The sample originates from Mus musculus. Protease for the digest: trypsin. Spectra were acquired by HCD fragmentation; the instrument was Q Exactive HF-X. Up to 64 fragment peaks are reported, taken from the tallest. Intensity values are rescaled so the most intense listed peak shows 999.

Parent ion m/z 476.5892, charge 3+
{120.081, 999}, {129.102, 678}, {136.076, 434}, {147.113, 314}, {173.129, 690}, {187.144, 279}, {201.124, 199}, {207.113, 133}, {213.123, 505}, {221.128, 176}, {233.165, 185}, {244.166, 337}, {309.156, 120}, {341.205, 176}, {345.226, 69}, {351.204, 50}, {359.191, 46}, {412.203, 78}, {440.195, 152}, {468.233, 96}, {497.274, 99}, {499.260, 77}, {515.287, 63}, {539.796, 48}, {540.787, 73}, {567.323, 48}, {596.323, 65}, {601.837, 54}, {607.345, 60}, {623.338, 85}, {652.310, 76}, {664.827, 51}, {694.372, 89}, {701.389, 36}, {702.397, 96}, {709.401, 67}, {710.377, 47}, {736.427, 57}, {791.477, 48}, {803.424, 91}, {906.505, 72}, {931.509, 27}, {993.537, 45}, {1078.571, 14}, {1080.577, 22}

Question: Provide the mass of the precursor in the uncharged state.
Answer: A neutral mass of 1426.746 Da follows from (m/z − 1.00728) × 3.

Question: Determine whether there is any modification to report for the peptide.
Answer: Yes, the following: deamidation on N6.

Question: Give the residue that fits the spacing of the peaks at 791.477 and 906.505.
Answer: Between the peaks lies a gap of 115.028, matching asparagine (N) with deamidation, for which the residue mass is 115.027.

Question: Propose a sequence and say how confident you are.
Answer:
1) SLFSSN[Deamidated]GGVVKGFK 99%

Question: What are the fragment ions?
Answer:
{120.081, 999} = F immonium, {129.102, 678} = y1-H2O+, {136.076, 434} = none, {147.113, 314} = y1+, {173.129, 690} = a2+, {187.144, 279} = none, {201.124, 199} = b2+, {207.113, 133} = none, {213.123, 505} = none, {221.128, 176} = none, {233.165, 185} = none, {244.166, 337} = none, {309.156, 120} = none, {341.205, 176} = none, {345.226, 69} = none, {351.204, 50} = y3+, {359.191, 46} = none, {412.203, 78} = none, {440.195, 152} = none, {468.233, 96} = none, {497.274, 99} = y10++, {499.260, 77} = none, {515.287, 63} = none, {539.796, 48} = none, {540.787, 73} = y11++, {567.323, 48} = none, {596.323, 65} = none, {601.837, 54} = none, {607.345, 60} = none, {623.338, 85} = none, {652.310, 76} = none, {664.827, 51} = none, {694.372, 89} = none, {701.389, 36} = none, {702.397, 96} = none, {709.401, 67} = none, {710.377, 47} = none, {736.427, 57} = none, {791.477, 48} = y8+, {803.424, 91} = none, {906.505, 72} = y9+, {931.509, 27} = none, {993.537, 45} = y10+, {1078.571, 14} = none, {1080.577, 22} = y11+

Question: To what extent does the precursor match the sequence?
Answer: The error is +0.1 ppm, given a calculated m/z of 476.5892.

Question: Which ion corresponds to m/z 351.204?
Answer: m/z 351.204: y3+, the last 3 residues (GFK), charge 1+.

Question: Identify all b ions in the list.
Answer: b2.

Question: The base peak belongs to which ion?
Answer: The signal at m/z 120.081 is annotated F immonium: the immonium ion of phenylalanine.